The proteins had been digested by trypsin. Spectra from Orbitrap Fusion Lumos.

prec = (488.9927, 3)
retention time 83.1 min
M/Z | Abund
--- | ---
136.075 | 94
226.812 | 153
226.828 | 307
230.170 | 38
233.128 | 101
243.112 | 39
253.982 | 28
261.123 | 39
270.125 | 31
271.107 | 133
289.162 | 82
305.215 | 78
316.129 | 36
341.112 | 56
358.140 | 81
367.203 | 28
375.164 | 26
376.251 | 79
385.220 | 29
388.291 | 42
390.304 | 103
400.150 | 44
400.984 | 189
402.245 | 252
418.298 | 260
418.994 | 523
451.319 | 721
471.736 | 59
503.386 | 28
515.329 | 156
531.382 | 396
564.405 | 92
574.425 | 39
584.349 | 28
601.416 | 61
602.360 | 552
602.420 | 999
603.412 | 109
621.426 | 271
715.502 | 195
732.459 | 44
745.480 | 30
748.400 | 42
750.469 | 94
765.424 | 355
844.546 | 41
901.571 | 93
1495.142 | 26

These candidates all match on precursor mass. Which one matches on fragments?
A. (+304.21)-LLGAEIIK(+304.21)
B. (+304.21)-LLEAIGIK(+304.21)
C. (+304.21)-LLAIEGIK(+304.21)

It's C: (+304.21)-LLAIEGIK(+304.21). A count of matched b and y ions gives 5 for A, 7 for B and 10 for C.

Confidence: 99%
Fragment matches: 602.420 is b3, 451.319 is y1, 531.382 is b2, 621.426 is y3, 418.298 is b1, 715.502 is b4, 603.412 is y3-18, 390.304 is a1, 750.469 is y4, 901.571 is b6, 564.405 is y2, 305.215 is whole tag, 732.459 is y4-18, 844.546 is b5, 574.425 is a3, 503.386 is a2